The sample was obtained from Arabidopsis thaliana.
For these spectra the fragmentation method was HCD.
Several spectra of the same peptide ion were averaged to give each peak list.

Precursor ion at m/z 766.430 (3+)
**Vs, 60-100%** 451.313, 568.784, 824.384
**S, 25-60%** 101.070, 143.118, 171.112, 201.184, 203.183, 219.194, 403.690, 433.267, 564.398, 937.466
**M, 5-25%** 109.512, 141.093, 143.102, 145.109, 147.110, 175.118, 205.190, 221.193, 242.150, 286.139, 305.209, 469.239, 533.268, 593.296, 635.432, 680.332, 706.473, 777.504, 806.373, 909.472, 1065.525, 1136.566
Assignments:
y1	451.313
y2	564.398
y3	635.432
y4	706.473
y5	777.504
b1	433.267
b2	593.296
b3	680.332
b5	824.384
b6	937.466
b7	1065.525
b8	1136.566
b5-H2O	806.373
a6	909.472
internal GL-CO	143.118
internal GL	171.112
internal LQ	242.150
internal VAD	286.139
imm Q	101.070
cleaved tag	305.209
Proposed peptide: [+304.2054]-QC[+57.0215]SSGLQAVADVAAAIK[+304.2054]
Estimated confidence: secure, 99%
Share of listed intensity explained: 61%
Bonds covered: 12 of 16
Order not fixed by the main ion series: S4-G5, V9-V12